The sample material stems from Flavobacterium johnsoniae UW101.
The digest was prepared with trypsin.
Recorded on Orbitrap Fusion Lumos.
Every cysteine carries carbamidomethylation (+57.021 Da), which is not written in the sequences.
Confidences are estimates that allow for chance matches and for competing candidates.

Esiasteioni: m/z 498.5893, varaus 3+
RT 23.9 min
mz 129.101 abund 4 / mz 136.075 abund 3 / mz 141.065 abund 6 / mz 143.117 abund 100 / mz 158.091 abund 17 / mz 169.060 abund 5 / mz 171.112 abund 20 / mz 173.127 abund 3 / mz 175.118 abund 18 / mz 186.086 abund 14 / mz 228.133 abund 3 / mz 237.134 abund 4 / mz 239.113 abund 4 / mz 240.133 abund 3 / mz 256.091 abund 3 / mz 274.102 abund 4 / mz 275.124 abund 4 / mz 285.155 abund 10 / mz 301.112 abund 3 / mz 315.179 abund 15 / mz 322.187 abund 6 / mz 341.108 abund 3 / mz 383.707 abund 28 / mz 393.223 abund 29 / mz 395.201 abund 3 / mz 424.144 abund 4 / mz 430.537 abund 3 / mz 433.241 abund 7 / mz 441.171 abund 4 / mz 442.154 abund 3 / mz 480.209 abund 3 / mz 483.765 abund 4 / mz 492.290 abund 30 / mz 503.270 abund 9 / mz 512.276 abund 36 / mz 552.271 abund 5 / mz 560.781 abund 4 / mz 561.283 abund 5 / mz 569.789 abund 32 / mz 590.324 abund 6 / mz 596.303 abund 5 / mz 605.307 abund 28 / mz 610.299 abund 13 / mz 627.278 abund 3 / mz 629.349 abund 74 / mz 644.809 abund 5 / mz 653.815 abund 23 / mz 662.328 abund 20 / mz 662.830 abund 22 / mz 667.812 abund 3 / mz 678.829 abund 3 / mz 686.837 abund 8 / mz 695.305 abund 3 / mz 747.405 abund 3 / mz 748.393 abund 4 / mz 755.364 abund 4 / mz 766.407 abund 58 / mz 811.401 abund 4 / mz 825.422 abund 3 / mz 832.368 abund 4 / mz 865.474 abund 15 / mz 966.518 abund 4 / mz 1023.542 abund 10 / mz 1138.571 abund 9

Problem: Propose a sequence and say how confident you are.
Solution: GLNAN(+0.98)GTVHHVAFR
Reliability: very strong

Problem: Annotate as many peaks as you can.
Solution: 175.118 [y1] | 322.187 [y2] | 393.223 [y3] | 492.290 [y4] | 629.349 [y5] | 315.179 [y5++] | 766.407 [y6] | 383.707 [y6++] | 865.474 [y7] | 433.241 [y7++] | 966.518 [y8] | 483.765 [y8++] | 1023.542 [y9] | 512.276 [y9++] | 1138.571 [y10] | 569.789 [y10++] | 605.307 [y11++] | 662.328 [y12++] | 171.112 [b2] | 285.155 [b3] | 158.091 [y1-NH3] | 503.270 [y9-H2O++] | 560.781 [y10-H2O++] | 596.303 [y11-H2O++] | 653.815 [y12-NH3++] | 143.117 [a2] | 186.086 [internal-NA] | 228.133 [internal-LN] | 237.134 [internal-VH] | 256.091 [internal-N(+0.98)GT-H2O] | 274.102 [internal-N(+0.98)GT] | 275.124 [internal-HH] | 301.112 [internal-NAN(+0.98)] | 395.201 [internal-GTVH] | 561.283 [y10-H2O++ isotope] | 662.830 [y12++ isotope]

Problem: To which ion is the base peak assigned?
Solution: It is a2 at m/z 143.117: the first 2 residues (GL), charge 1+, minus CO.

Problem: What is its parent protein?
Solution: Glyoxalase/bleomycin resistance protein/dioxygenase (Fjoh_4183, A5FC80), residues 213 to 226.

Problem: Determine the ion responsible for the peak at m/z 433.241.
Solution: The m/z 433.241 peak is y7++, meaning the last 7 residues (VHHVAFR), charge 2+.

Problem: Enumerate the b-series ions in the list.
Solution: b2 and b3.